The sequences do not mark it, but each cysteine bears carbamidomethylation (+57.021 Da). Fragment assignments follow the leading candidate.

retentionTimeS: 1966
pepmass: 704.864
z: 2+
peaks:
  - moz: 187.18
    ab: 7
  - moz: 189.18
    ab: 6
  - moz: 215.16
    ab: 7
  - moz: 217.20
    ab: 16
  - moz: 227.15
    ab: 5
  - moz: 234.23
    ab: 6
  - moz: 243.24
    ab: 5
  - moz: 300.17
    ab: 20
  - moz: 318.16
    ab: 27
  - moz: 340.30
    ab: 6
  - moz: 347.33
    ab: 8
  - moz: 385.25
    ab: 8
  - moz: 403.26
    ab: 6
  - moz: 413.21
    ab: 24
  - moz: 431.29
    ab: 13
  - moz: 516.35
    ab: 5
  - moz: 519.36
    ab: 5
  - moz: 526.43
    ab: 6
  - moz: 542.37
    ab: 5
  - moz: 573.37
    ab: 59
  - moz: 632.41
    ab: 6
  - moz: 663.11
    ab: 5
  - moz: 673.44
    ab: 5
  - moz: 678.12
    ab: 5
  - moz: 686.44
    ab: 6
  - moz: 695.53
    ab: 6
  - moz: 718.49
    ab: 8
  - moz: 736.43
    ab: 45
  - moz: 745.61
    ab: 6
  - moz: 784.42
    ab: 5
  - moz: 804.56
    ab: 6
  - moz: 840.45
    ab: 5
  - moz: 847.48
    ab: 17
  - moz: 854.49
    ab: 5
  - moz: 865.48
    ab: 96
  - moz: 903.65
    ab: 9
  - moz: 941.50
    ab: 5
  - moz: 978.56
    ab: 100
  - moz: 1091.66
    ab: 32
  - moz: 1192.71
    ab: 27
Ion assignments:
- 234.23: y2
- 347.33: y3
- 573.37: y5
- 736.43: y6
- 865.48: y7
- 978.56: y8
- 1091.66: y9
- 1192.71: y10
- 318.16: b3
- 431.29: b4
- 673.44: b6
- 718.49: y6-H2O
- 847.48: y7-H2O
- 300.17: b3-H2O
- 413.21: b4-H2O
- 526.43: b5-H2O
- 189.18: a2
- 403.26: a4
- 516.35: a5
- 217.20: b2 or y2-NH3
Proposed peptide: SETLIEYPELSK (0.99)
Share of listed intensity explained: 82% | Bonds covered: 8 of 11 | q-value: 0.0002 | Neutral mass: 1407.713 Da | Order not fixed by the main ion series: S1-E2, P8-E9, S11-K12

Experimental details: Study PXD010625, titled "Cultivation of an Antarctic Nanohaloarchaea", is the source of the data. Conditions of this sample: run type: fraction series; organism: Candidatus Nanohaloarchaeum antarcticus with Halorubrum lacusprofundi (enrichment co-culture); material: cells (whole cell protein extract); extract: SDS-PAGE gel slice, in-gel trypsin digest; fraction: gel slice 95-175 kDa. Protease used: trypsin. What were the spectra measured on? Orbitrap Fusion Lumos. Low-resolution MS/MS; allow 0.5 m/z on fragment masses.